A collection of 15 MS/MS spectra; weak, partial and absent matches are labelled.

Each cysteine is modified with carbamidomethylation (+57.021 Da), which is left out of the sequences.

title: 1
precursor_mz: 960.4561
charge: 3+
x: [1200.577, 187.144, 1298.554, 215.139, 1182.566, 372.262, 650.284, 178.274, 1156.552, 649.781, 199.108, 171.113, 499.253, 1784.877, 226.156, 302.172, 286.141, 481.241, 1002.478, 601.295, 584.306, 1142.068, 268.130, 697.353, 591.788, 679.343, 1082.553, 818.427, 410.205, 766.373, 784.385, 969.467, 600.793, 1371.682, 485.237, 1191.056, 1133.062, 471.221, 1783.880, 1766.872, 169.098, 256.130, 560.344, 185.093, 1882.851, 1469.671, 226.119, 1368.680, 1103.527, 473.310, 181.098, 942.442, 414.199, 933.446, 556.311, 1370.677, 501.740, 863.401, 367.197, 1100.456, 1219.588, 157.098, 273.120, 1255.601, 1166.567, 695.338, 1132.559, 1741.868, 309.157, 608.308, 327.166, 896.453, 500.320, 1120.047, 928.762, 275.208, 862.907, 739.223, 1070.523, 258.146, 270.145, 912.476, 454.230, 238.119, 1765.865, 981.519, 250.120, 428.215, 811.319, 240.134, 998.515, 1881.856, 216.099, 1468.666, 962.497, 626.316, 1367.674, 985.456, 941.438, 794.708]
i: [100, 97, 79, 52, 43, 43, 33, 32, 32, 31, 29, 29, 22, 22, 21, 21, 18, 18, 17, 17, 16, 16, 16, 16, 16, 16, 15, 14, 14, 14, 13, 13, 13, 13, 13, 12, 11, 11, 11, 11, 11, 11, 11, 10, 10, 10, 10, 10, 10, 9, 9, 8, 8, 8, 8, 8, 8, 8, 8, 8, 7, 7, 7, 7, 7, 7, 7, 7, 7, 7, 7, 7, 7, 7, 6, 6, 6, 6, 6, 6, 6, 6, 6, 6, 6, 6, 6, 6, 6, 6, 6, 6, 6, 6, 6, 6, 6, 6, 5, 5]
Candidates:
1. TLSPTPASATAPTSQGIPTS[+79.9663]DEESTPKK (98%)
Theoretical neutral mass: 2878.3485 Da
Assignments:
int(SP-CO)	157.098
int(PA)	169.098
int(GI)	171.113
int(PT-H2O)	181.098
int(SP)	185.093
a2	187.144
int(PT)	199.108
b2	215.139
int(SQ)	216.099
int(PK)	226.156
int(PAS-H2O)	238.119
int(PAS)	256.130
int(SPT-H2O)	268.130
int(TPA)	270.145
int(SQG)	273.120
y2	275.208
int(SPT)	286.141
b3	302.172
int(PASA)	327.166
int(PTPA)	367.197
y3	372.262
int(PTSQ)	414.199
int(PASAT)	428.215
int(PTPAS)	454.230
int(PTSQG)	471.221
y4	473.310
int(PASATA)	499.253
y9-H3PO4^2+	501.740
y5	560.344
int(PTSQGI)	584.306
y11-H3PO4^2+	600.793
y11-H3PO4^2+ 13C	601.295
y11^2+	649.781
y11^2+ 13C	650.284
int(PTS[+79.9663]DEE)	739.223
y7	818.427
y8	933.446
y17^2+	941.438
b11	998.515
y9-H3PO4	1002.478
y9	1100.456
y10-H3PO4	1103.527
y11-H3PO4	1200.577
y11	1298.554
y13-H3PO4	1370.677
y13-H3PO4 13C	1371.682
y13	1468.666
y13 13C	1469.671
y17-H3PO4	1783.880
y17-H3PO4 13C	1784.877
y17	1881.856
y17 13C	1882.851

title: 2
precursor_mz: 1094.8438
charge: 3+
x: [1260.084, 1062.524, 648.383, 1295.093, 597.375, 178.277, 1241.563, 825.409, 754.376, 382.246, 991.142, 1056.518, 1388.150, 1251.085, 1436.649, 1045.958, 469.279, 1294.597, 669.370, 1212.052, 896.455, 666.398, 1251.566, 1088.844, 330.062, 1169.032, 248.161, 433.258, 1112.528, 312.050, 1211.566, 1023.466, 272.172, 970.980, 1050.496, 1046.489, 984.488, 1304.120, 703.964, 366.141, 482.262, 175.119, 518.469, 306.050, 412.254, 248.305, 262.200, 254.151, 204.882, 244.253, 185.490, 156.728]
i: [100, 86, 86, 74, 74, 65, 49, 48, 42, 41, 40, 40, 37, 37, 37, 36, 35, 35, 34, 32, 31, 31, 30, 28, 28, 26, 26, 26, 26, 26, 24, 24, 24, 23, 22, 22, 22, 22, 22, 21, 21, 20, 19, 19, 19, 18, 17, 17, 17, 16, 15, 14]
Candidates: no confident match

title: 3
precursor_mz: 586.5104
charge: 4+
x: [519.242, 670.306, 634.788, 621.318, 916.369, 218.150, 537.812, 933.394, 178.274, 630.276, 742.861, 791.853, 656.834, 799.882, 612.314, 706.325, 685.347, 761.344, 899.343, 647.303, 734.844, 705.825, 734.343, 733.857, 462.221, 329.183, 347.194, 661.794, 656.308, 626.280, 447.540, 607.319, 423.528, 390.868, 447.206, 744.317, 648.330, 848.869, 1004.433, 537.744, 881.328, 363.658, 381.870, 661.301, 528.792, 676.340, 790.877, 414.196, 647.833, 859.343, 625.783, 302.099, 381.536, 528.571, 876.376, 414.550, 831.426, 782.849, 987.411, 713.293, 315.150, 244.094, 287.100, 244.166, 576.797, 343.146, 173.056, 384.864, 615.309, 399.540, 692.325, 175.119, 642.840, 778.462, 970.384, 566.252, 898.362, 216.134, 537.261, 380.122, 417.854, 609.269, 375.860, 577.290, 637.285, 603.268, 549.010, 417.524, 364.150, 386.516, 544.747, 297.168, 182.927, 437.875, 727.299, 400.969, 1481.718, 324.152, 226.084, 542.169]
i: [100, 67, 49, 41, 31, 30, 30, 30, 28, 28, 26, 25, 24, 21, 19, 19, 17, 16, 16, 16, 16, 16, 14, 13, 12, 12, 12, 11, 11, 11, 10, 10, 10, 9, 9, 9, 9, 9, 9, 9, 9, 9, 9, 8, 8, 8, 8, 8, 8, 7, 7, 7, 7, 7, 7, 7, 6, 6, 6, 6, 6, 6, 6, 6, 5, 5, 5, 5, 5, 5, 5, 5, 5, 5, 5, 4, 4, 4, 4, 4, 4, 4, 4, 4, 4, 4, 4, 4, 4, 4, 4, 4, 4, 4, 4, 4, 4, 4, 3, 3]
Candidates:
1. KSS[+79.9663]SKDSRPSQAAGDNQGDEAK (35%)
2. KSSS[+79.9663]KDSRPSQAAGDNQGDEAK (35%)
3. KSSSKDS[+79.9663]RPSQAAGDNQGDEAK (10%)
4. KSSSKDSRPS[+79.9663]QAAGDNQGDEAK (10%)
The site of the modification is ambiguous.
Assignments under the best match:
int(GD)	173.056
b2	216.134
y2	218.150
int(AGD)	244.094
int(GDN)	287.100
int(GDE)	302.099
y6-H2O^2+	315.150
y6^2+	324.152
y3-H2O	329.183
y3	347.194
b11^3+	423.528
b12^3+	447.206
b12^3+ 13C	447.540
y4	462.221
y5	519.242
b16^3+	566.252
b6-H3PO4	615.309
b12-H3PO4^2+	621.318
b11-H2O^2+	625.783
b11-NH3^2+	626.280
y6-NH3	630.276
b11^2+	634.788
y6	647.303
b13-H3PO4^2+	656.834
b12-H2O^2+	661.301
b12-NH3^2+	661.794
b12^2+	670.306
b14-H3PO4^2+	685.347
b13^2+	705.825
b13^2+ 13C	706.325
b6	713.293
b14^2+	734.343
b14^2+ 13C	734.844
b15-H3PO4^2+	742.861
y7-NH3	744.317
y7	761.344
b15-H2O^2+	782.849
b15^2+	791.853
b16-H3PO4^2+	799.882
b16^2+	848.869
y8-NH3	859.343
y8	876.376
y9-NH3	916.369
y9	933.394
y10-NH3	987.411
y10	1004.433

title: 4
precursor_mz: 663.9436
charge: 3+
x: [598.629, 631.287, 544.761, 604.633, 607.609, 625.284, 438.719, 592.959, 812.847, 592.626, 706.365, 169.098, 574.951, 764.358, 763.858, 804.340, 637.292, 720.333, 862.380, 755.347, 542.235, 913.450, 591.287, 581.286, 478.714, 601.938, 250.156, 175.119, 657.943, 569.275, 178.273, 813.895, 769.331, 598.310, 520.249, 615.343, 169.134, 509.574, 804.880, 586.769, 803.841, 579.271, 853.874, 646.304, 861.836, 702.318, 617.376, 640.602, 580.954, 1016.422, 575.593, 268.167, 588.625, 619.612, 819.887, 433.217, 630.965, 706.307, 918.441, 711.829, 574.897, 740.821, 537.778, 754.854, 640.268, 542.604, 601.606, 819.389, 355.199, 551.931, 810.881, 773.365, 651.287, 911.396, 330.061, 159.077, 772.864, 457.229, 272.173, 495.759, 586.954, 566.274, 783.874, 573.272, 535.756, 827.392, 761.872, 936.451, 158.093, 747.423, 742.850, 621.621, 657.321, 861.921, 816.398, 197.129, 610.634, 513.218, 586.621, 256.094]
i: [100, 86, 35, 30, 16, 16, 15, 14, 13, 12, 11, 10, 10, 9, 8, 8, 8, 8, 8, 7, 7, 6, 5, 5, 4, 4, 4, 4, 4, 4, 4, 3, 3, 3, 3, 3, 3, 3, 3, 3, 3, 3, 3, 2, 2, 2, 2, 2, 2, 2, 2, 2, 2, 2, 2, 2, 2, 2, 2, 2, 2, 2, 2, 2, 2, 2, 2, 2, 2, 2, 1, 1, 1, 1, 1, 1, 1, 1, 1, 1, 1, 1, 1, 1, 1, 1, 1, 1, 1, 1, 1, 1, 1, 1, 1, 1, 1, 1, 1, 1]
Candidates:
1. APVSGS[+79.9663]RS[+79.9663]PDREASGSGGR (98%)
Theoretical neutral mass: 1988.8103 Da
Assignments:
y1-NH3	158.093
b2	169.098
y1	175.119
b3-H2O	250.156
b3	268.167
b4	355.199
y5	433.217
y9^2+	438.719
y6	520.249
y11-H2O^2+	535.756
y11^2+	544.761
int(PDREA)	569.275
y7-H2O	573.272
y16^3+	574.897
y12-H3PO4^2+	579.271
b11-H3PO4^2+	586.769
y7	591.287
p-H3PO4^3+	631.287
y18^3+	640.268
y18^3+ 13C	640.602
b12-H3PO4^2+	651.287
y13-H3PO4^2+	657.321
p-H2O^3+	657.943
y8-H2O	702.318
y13^2+	706.307
y8	720.333
y14-H3PO4^2+	740.821
y15-H3PO4^2+	769.331
b8-H3PO4	804.340
y16-H3PO4^2+	812.847
y16^2+	861.836
y17-H3PO4^2+	862.380
b10-H3PO4	1016.422

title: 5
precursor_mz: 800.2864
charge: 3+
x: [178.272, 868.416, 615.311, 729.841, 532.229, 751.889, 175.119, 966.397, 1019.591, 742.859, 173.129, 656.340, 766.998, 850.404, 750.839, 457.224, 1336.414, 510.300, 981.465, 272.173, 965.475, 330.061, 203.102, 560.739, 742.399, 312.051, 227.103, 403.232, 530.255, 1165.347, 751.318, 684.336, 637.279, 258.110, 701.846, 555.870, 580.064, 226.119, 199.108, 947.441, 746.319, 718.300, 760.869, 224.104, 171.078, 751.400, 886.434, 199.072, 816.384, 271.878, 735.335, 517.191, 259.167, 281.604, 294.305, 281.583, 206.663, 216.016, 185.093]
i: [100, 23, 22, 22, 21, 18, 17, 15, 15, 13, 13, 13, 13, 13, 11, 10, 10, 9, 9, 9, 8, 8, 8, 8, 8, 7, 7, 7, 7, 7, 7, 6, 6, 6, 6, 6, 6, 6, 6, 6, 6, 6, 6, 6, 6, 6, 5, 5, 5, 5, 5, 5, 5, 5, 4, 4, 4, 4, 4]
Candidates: no reliable match

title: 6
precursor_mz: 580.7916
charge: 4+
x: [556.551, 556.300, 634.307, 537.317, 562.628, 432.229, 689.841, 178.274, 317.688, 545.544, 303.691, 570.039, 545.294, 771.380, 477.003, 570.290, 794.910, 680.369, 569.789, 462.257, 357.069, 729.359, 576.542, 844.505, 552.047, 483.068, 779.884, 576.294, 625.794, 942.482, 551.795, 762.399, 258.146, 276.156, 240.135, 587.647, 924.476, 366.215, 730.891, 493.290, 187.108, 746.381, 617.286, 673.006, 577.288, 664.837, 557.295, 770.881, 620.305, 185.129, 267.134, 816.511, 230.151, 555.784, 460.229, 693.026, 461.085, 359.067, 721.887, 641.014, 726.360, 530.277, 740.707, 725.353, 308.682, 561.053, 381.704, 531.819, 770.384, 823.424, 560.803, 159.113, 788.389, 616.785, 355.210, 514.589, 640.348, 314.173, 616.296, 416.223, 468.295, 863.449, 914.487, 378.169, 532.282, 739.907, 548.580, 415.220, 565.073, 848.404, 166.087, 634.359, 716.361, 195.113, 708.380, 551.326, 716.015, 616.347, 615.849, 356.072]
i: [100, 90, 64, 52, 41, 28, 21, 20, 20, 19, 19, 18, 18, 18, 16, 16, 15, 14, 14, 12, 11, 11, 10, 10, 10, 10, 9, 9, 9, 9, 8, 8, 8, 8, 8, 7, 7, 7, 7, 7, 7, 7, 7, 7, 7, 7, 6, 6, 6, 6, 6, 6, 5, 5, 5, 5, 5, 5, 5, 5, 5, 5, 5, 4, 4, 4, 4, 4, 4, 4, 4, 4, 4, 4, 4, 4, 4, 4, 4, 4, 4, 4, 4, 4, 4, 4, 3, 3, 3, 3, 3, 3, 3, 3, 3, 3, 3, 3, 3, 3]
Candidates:
1. TPRIS[+79.9663]PPIKEEETKGDSVEK (95%)
Theoretical neutral mass: 2319.1359 Da
Assignments:
int(SV-CO)	159.113
int(SV)	187.108
int(PP)	195.113
int(TK)	230.151
y2-H2O	258.146
y2	276.156
b6-H3PO4^2+	317.688
b3	355.210
b7-H3PO4^2+	366.215
y7^2+	381.704
y8^2+	432.229
y12^3+	460.229
y4	462.257
b4	468.295
y14^3+	530.277
b5-H3PO4	537.317
b10-H3PO4^2+	551.326
p-H3PO4^4+	556.300
p-H3PO4^4+ 13C	556.551
y15^3+	562.628
p-H2O^4+	576.294
p-NH3^4+	576.542
y5	577.288
b11-H3PO4^2+	615.849
y6-H2O	616.296
b11-H3PO4^2+ 13C	616.347
y11-H2O^2+	616.785
b5-H2O	617.286
b16^3+	620.305
y11^2+	625.794
y6	634.307
b11^2+	664.837
b12-H3PO4^2+	680.369
y12^2+	689.841
b19^3+	725.353
int(PIKEEE)	726.360
b12^2+	729.359
b13-H3PO4^2+	730.891
y13^2+	746.381
y7	762.399
b13-H2O^2+	770.881
b13^2+	779.884
y14^2+	794.910
b8-H3PO4	844.505
y8	863.449
a8	914.487
b8-H2O	924.476
b8	942.482

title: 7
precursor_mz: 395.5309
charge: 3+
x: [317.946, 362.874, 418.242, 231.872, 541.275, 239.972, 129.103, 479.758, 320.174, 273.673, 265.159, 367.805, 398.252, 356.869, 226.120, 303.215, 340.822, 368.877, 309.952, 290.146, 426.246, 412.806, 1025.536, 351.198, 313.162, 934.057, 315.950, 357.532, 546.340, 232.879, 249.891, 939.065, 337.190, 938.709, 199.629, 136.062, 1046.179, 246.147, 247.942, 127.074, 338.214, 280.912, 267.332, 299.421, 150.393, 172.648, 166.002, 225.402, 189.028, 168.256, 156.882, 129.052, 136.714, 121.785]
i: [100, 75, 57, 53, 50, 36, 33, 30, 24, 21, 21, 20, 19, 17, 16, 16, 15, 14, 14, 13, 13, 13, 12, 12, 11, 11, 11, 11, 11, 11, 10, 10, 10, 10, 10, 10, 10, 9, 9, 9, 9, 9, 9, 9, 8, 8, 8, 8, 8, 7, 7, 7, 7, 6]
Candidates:
1. S[+79.9663]RSIDKDRK (75%)
2. SRS[+79.9663]IDKDRK (20%)
The site of the modification is ambiguous.
Assignments under the best match:
y1-H2O	129.103
y4-NH3^2+	265.159
y4^2+	273.673
y2	303.215
b3-H3PO4	313.162
p-H3PO4^3+	362.874
y3	418.242
b4-H3PO4	426.246
b5-H3PO4	541.275
y4	546.340

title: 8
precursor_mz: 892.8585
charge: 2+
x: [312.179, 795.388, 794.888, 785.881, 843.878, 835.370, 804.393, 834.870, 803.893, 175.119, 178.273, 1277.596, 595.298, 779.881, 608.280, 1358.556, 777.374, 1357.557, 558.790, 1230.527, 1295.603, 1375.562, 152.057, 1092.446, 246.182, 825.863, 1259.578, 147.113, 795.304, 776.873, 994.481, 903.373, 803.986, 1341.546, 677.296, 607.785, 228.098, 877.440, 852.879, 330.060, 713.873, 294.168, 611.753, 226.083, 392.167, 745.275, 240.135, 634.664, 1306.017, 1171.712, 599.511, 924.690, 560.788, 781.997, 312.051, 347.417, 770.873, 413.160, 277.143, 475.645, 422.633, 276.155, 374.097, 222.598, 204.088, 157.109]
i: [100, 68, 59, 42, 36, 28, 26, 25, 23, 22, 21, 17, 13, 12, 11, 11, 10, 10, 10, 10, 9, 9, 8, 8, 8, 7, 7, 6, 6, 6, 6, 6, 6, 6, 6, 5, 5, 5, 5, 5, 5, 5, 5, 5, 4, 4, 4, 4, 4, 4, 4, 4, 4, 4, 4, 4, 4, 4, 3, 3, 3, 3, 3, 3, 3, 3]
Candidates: no confident match

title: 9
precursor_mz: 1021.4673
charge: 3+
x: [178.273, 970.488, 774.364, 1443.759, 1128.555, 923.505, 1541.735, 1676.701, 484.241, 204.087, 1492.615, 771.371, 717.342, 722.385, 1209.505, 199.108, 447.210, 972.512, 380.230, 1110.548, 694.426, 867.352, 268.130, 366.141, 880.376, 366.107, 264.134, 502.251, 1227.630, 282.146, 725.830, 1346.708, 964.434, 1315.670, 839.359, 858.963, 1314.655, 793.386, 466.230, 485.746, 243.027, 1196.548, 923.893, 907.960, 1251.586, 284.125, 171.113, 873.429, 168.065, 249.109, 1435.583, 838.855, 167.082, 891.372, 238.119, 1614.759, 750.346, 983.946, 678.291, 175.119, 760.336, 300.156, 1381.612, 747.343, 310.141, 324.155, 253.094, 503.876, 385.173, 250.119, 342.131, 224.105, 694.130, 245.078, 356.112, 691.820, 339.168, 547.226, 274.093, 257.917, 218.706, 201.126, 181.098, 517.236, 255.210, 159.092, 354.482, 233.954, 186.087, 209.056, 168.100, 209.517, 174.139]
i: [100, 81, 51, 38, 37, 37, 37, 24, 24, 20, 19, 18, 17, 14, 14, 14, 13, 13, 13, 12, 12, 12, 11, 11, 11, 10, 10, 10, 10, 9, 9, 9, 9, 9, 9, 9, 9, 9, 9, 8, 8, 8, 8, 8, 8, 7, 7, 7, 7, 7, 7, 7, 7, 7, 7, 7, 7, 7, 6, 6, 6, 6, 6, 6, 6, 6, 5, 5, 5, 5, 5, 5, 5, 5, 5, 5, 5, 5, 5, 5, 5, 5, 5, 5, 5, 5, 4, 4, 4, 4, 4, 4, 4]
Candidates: no reliable match

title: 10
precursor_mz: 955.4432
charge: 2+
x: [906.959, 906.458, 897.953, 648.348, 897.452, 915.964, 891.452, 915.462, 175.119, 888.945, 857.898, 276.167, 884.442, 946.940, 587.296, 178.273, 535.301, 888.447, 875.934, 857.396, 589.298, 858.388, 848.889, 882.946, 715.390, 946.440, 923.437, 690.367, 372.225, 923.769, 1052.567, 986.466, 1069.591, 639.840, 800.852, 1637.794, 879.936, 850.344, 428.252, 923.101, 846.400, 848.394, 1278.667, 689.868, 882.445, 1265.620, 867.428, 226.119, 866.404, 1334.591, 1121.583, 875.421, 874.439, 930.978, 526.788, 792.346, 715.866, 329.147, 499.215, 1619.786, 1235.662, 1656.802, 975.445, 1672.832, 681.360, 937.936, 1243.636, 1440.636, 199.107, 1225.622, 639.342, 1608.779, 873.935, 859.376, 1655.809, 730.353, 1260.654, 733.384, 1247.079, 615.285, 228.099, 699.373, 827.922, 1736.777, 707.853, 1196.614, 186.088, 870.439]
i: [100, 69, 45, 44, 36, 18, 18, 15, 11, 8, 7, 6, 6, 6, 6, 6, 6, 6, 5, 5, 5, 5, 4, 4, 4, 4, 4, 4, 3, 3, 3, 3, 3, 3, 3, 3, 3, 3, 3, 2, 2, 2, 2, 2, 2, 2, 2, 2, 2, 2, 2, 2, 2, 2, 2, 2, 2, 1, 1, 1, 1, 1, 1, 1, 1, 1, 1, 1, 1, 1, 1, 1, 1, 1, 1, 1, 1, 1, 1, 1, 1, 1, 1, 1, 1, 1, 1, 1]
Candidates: no reliable match

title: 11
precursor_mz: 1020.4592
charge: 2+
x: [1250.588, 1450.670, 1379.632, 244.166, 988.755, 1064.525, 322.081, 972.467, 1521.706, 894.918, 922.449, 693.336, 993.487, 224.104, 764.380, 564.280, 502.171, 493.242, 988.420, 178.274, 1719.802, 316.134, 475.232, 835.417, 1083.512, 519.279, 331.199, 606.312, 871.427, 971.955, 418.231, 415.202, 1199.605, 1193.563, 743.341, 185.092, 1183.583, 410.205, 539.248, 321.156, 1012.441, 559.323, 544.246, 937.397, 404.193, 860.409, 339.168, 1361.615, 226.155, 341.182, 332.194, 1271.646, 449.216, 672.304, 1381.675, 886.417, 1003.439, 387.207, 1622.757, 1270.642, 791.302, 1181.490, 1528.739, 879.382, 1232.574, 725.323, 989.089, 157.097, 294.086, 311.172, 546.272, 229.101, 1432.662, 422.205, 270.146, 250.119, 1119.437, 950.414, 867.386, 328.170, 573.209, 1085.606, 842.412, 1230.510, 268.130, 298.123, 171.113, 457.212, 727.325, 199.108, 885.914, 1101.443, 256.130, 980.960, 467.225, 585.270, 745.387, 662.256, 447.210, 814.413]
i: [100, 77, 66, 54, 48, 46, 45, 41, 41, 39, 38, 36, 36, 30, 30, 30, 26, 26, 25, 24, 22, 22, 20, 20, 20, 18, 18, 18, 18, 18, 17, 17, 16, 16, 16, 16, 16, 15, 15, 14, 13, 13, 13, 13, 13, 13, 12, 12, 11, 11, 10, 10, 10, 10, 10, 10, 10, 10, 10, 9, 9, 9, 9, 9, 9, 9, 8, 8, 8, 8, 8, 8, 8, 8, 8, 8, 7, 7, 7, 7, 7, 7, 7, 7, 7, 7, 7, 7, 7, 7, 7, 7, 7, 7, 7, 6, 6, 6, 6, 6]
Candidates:
1. SPMVEQAVQTGS[+79.9663]ADNLNAK (95%)
Theoretical neutral mass: 2038.9031 Da
Assignments:
a2	157.097
b2	185.092
b3-H2O	298.123
b3	316.134
y3	332.194
a4	387.207
b4	415.202
b5	544.246
y5	559.323
b6	672.304
b7	743.341
y7	745.387
y15-H3PO4^2+	764.380
y8-H3PO4	814.413
b8	842.412
y9-H3PO4	871.427
y11-NH3	1181.490
y12-H3PO4	1199.605
y13-H3PO4	1270.642
y13-H3PO4 13C	1271.646

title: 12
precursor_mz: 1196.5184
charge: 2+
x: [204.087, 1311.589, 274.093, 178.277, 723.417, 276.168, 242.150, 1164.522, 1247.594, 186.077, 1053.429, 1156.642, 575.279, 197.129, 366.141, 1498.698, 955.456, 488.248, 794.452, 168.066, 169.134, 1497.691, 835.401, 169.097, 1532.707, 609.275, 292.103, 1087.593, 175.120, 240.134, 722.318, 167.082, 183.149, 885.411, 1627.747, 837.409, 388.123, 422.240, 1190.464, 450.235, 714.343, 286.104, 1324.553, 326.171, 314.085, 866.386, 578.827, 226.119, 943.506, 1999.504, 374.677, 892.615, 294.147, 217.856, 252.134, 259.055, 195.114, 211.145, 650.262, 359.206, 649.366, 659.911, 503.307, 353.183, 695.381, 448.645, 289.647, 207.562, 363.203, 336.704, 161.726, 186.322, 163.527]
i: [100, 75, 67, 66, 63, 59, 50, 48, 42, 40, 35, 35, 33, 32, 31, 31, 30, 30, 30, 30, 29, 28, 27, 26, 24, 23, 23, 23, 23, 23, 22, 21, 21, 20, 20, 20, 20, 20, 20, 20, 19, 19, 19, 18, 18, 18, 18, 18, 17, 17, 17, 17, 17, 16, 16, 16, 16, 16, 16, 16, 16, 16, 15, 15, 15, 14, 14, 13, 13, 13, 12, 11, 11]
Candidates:
1. LQLS[+79.9663]DEESVFEEALM[+15.9949]SPDTR (90%)
2. LQLSDEES[+79.9663]VFEEALM[+15.9949]SPDTR (5%)
The site of the modification is ambiguous.
Theoretical neutral mass: 2391.0189 Da
Assignments under the best match:
y1	175.120
b2	242.150
y2	276.168
y4	488.248
y5	575.279
y6	722.318
y7	835.401
y10	1164.522
y11-CH4SO	1247.594
y11	1311.589
y13	1497.691
y13 13C	1498.698

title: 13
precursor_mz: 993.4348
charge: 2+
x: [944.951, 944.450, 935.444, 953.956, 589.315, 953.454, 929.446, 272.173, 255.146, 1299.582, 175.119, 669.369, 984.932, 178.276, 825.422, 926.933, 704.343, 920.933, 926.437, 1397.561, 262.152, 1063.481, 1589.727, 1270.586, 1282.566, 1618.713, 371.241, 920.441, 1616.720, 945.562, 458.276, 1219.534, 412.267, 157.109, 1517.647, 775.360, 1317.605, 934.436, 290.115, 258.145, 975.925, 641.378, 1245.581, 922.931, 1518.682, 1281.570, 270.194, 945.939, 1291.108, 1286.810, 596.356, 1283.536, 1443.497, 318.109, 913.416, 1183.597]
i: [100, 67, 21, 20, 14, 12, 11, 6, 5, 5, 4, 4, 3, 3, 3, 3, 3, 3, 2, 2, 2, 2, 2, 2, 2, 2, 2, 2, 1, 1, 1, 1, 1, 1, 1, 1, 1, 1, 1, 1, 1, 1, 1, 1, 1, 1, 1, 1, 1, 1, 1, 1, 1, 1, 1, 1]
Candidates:
1. RLAAQESS[+79.9663]ETEDMSVPR (55%)
2. RLAAQES[+79.9663]SETEDMSVPR (45%)
The site of the modification is ambiguous.
Assignments under the best match:
y1-H2O	157.109
y1	175.119
y2-NH3	255.146
b2	270.194
y2	272.173
y3	371.241
b4	412.267
y4	458.276
y5	589.315
a6	641.378
b6	669.369
y6	704.343
b8-H3PO4	825.422
y8	934.436
p-H3PO4^2+	944.450
p-H3PO4^2+ 13C	944.951
p-NH3^2+	984.932
y9	1063.481
y11-H3PO4	1219.534
b12-H3PO4	1299.582
b12	1397.561
b14-H3PO4	1517.647
b15-H3PO4	1616.720
y15-H3PO4	1618.713

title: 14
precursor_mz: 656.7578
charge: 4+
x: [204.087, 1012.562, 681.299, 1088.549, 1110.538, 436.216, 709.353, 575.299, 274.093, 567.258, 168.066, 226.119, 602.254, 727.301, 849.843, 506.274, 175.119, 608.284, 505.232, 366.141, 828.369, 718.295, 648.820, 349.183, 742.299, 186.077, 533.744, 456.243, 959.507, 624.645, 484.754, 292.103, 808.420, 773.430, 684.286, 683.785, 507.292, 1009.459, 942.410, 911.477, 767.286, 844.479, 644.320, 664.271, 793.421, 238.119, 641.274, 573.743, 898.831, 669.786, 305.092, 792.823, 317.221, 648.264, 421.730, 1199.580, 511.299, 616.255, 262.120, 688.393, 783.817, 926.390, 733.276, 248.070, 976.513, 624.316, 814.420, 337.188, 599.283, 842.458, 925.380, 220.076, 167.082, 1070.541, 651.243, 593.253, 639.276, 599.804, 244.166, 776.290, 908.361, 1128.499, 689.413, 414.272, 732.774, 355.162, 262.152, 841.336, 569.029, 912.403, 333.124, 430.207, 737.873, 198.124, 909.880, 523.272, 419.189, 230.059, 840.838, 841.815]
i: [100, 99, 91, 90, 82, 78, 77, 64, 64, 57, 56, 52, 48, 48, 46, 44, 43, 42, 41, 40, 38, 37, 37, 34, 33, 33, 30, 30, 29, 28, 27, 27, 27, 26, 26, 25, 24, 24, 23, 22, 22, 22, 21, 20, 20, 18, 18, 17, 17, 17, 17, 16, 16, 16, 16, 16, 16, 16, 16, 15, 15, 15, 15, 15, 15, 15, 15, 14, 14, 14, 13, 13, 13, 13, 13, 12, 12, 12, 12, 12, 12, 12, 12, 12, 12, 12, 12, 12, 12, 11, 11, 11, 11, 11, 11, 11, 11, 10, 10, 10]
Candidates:
1. GPPS[+79.9663]RGGHMDDGGYSMNFNMSSSR (99%)
Theoretical neutral mass: 2623.0040 Da
Assignments:
y1	175.119
y2	262.152
int(SMN)	333.124
y3	349.183
y4-NH3	419.189
b9-H3PO4^2+	430.207
y4	436.216
y5	567.258
b12-H3PO4^2+	573.743
b13-H3PO4^2+	602.254
b13^2+	651.243
y6-NH3	664.271
y6	681.299
b14-H3PO4^2+	683.785
b14-H3PO4^2+ 13C	684.286
b15-H3PO4^2+	727.301
b14^2+	732.774
b14^2+ 13C	733.276
b15-H2O^2+	767.286
b15^2+	776.290
b16-H3PO4^2+	792.823
y7	828.369
b16^2+	841.815
b17-H3PO4^2+	849.843
b17^2+	898.831
y8-NH3	925.380
y8-NH3 13C	926.390
y8	942.410

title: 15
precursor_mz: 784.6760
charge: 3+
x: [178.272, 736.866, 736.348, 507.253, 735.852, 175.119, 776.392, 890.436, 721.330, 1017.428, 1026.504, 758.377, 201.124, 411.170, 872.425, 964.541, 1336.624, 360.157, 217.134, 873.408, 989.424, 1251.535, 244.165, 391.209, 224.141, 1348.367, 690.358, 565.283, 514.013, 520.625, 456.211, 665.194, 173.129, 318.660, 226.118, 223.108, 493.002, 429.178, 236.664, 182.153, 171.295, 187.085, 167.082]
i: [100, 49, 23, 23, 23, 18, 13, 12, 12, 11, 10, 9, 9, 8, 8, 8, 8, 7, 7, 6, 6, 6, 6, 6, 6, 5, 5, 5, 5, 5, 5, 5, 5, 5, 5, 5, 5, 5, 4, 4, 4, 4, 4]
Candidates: none found

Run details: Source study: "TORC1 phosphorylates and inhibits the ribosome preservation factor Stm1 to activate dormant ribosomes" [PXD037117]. The study covers Saccharomyces cerevisiae and Homo sapiens. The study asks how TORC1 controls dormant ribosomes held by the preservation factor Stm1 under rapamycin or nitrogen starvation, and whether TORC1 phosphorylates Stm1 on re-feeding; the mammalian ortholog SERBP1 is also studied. These spectra were measured on Orbitrap Fusion Lumos.